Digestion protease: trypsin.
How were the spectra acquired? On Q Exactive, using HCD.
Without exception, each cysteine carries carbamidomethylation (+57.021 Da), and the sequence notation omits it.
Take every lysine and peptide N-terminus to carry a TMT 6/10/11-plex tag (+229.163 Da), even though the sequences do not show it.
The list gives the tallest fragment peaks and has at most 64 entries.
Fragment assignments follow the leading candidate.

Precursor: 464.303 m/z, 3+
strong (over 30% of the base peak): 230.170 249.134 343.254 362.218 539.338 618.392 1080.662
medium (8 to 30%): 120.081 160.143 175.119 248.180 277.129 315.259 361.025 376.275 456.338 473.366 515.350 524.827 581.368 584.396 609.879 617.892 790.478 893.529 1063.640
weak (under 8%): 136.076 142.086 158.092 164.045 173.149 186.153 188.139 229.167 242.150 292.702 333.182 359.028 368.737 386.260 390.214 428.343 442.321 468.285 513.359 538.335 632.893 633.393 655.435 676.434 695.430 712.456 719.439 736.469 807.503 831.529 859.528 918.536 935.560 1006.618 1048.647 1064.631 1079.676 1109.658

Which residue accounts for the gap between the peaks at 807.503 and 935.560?
gap=128.057; residue=glutamine (Q); residue mass=128.059

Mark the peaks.
y1 +R 175.119; y4 +GFK 736.469; y4++ 368.737; y5 +A 807.503; y6 +Q 935.560; y6++ 468.285; y7 +L 1048.647; y7++ 524.827; b1 +I 343.254; b2 +L 456.338; b3 +Q 584.396; b4 +A 655.435; b5 +G 712.456; b6 +F 859.528; y1-NH3 158.092; y2-NH3 515.350; y4-NH3 719.439; y5-NH3 790.478; y6-NH3 918.536; b5-NH3 695.430; a1 315.259; a2 428.343; a6 831.529; internal-AGFK 633.393; imm(F) 120.081; tag ion 230.170

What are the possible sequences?
ILQAGFKR (prob. 0.99)